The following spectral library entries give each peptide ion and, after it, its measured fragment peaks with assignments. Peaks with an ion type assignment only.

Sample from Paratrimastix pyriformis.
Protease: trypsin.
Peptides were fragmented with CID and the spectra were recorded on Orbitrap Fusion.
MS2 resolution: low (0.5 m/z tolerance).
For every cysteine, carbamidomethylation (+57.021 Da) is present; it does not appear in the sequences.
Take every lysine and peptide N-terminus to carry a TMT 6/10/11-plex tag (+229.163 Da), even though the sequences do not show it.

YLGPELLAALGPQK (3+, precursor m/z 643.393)
{1327.99, 28} = b11
{664.69, 413} = b11²⁺
{659.47, 121} = y4 M+1
{658.33, 338} = y4
{635.35, 155} = y10²⁺
{602.48, 80} = y3 M+1
{601.45, 377} = y3
{579.55, 999} = b9²⁺
{544.08, 317} = b8²⁺
{508.57, 107} = b7²⁺
{386.54, 36} = y5²⁺
{377.16, 13} = y1 M+1
{376.28, 53} = y1
{301.45, 131} = y3²⁺
Conf.: 99%